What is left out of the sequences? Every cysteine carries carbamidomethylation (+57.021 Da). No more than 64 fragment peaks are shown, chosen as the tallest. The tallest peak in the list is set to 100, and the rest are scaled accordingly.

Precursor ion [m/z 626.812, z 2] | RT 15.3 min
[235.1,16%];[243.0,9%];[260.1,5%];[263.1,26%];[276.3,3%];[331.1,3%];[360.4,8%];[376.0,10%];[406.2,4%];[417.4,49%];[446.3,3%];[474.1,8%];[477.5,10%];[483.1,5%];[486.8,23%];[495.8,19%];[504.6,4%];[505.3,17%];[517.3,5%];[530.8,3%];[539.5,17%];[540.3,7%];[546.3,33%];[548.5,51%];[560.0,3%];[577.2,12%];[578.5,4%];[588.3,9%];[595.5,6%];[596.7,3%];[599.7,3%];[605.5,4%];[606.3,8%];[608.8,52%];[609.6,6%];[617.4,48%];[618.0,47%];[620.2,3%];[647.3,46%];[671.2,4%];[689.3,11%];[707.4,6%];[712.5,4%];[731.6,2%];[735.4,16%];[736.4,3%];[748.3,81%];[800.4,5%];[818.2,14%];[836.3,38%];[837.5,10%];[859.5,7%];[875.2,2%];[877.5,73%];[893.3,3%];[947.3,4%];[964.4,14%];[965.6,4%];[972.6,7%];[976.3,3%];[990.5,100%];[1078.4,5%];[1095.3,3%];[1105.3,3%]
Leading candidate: LYMPTEEELK
Probability: 85%
Molecular formula: C56H89N11O19S | Monoisotopic mass: 1251.6057 Da | Bond coverage: 3 of 9 | Order not shown by the fragments: L1-P4, E7-K10
Explained peaks:
| m/z | ion |
|---|---|
| 505.3 | b4 |
| 588.3 | b5-H2O |
| 606.3 | b5 |
| 617.4 | parent-H2O++ |
| 647.3 | y5 |
| 707.4 | a6 |
| 735.4 | b6 |
| 736.4 | b6 isotope |
| 748.3 | y6 |

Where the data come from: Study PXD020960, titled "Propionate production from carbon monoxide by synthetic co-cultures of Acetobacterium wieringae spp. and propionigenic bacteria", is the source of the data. The study's record names Acetobacterium wieringae and Anaerotignum neopropionicum DSM 3847. Digestion: trypsin. Mass spectrometer LTQ Orbitrap, fragmentation CID. Fragments were measured at unit resolution, so match them within 0.5 m/z.